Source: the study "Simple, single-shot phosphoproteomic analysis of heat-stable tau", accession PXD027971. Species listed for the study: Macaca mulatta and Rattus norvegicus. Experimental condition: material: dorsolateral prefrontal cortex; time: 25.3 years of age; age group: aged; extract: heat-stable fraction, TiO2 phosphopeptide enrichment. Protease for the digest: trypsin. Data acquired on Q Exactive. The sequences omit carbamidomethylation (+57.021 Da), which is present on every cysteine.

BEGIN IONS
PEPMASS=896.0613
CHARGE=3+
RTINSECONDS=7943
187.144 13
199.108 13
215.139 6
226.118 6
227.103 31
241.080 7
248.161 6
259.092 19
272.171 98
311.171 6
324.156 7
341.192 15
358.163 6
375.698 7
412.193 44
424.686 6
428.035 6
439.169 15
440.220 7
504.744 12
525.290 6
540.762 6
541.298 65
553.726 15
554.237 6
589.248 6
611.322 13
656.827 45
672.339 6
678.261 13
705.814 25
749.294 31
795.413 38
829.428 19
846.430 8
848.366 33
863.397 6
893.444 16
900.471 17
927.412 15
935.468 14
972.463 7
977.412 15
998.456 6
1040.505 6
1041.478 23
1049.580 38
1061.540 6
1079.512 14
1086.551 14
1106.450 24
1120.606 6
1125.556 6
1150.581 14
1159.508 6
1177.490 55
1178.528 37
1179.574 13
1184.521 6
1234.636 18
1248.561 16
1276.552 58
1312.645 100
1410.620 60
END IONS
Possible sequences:
1. DRAS(ph)PAAVEEAVPEWASCLKS(ph)PR	almost certain
Molecular formula: C108H174N32O42P2S
Calculated mass: 2685.1659 Da
Mass error: -1.4 ppm
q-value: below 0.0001
Residues whose order the peaks leave open: D1-A6, P13-E14, S17-K20, P22-R23
Ions assigned:
* 272.17 = y(2)
* 439.17 = y(3)
* 927.41 = y(7)
* 998.46 = y(8)
* 1184.52 = y(9)
* 1410.62 = y(11)
* 705.81 = y(11)²⁺
* 678.26 = b(6)
* 749.29 = b(7)
* 848.37 = b(8)
* 424.69 = b(8)²⁺
* 977.41 = b(9)
* 1106.45 = b(10)
* 553.73 = b(10)²⁺
* 1177.49 = b(11)
* 589.25 = b(11)²⁺
* 1276.55 = b(12)
* 341.19 = y(3)-H3PO4
* 829.43 = y(7)-H3PO4
* 900.47 = y(8)-H3PO4
* 1086.55 = y(9)-H3PO4
* 1312.65 = y(11)-H3PO4
* 656.83 = y(11)-H3PO4²⁺
* 412.19 = b(4)-H3PO4
* 375.70 = b(8)-H3PO4²⁺
* 440.22 = b(9)-H3PO4²⁺
* 504.74 = b(10)-H3PO4²⁺
* 1079.51 = b(11)-H3PO4
* 1248.56 = a(12)
* 863.40 = parent-H3PO4³⁺
* 199.11 = internal PE-CO
* 227.10 = internal PE
* 241.08 = internal EE-H2O
* 259.09 = internal EE
* 358.16 = internal VEE